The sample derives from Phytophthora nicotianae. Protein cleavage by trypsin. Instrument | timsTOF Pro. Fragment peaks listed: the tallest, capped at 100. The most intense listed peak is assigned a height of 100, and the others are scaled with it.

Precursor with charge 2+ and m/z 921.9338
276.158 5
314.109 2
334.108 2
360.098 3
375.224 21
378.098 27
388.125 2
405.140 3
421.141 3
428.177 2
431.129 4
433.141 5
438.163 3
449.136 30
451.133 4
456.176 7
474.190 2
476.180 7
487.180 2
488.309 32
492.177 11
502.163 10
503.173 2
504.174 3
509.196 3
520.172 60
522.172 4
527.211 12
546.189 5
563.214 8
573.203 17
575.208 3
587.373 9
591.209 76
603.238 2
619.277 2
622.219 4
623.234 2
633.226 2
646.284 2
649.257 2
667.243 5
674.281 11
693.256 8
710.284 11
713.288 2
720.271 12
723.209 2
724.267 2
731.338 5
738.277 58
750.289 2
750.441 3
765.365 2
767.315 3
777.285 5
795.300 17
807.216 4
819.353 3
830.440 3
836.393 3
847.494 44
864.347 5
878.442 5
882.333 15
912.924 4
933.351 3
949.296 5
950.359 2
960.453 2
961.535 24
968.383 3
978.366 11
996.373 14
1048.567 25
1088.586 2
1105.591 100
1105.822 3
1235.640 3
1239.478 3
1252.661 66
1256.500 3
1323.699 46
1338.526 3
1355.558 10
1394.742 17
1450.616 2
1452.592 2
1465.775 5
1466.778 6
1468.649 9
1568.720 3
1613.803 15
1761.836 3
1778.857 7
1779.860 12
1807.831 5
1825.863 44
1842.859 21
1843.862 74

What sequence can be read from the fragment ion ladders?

Precursor m/z 921.9338, charge 2+, neutral mass 1841.853 Da.

y series, read from the C-terminus, beginning at water plus a proton (19.018):
y2 276.158: +257.140 = possibly E + K, or R + T (order not shown)
y3 375.224: +99.066 = V
y4 488.309: +113.085 = L/I
y5 587.373: +99.064 = V
y6 750.441: +163.068 = Y
y7 847.494: +97.053 = P
y8 961.535: +114.041 = N
y9 1048.567: +87.032 = S
y10 1105.591: +57.024 = G
y11 1252.661: +147.070 = F
y12 1323.699: +71.038 = A
y13 1394.742: +71.043 = A
y14 1465.775: +71.033 = A
Mass difference, last y ion to MH+: 377.09 = a gap of unknown composition

The b-ion series, read from the N-terminus, with a start of 1.007 (one proton):
b 378.098: +377.091 = a gap of unknown composition
b 449.136: +71.038 = A
b 520.172: +71.036 = A
b 591.209: +71.037 = A
b 738.277: +147.068 = F
b 795.300: +57.023 = G
b 882.333: +87.033 = S
b 996.373: +114.040 = N
b 1256.500: +260.127 = possibly L/I + M(+15.99), or P + Y (order not shown)
b 1355.558: +99.058 = V
b 1468.649: +113.091 = L/I
Interval from the last b ion to the full peptide (MH+ less H2O): 356.20 = a gap of unknown composition

What the steps support is [377.091]AAAFGSNPYVLV[257.140]; they leave the rest open. L = Leu or Ile.

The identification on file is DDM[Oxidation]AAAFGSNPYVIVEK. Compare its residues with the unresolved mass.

DDM[Oxidation] weighs 377.089, for the gap of 377.091.
EK weighs 257.138, for the gap of 257.140.
Total: 1841.851 Da calculated, 1841.853 Da from the precursor.

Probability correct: 99%
Assigned peaks: y2 = 276.158, y3 = 375.224, y4 = 488.309, y5 = 587.373, y6 = 750.441, y7 = 847.494, y8 = 961.535, y9 = 1048.567, y10 = 1105.591, y11 = 1252.661, y12 = 1323.699, y13 = 1394.742, y14 = 1465.775, b3 = 378.098, b4 = 449.136, b5 = 520.172, b6 = 591.209, b7 = 738.277, b8 = 795.300, b9 = 882.333, b10 = 996.373, b12 = 1256.500, b13 = 1355.558, b14 = 1468.649, y11-NH3 = 1235.640, b4-H2O = 431.129, b5-CH4SO = 456.176, b5-H2O = 502.163, b6-CH4SO = 527.211, b6-H2O = 573.203, b7-CH4SO = 674.281, b7-H2O = 720.271, b8-H2O = 777.285, b10-H2O = 978.366, b12-NH3 = 1239.478, b13-NH3 = 1338.526, a4 = 421.141, a5 = 492.177, a6 = 563.214, a7 = 710.284, a10 = 968.383, precursor-H2O++ = 912.924, precursor = 1842.859, DM[Oxidation]A internal = 334.108, y14 isotope = 1466.778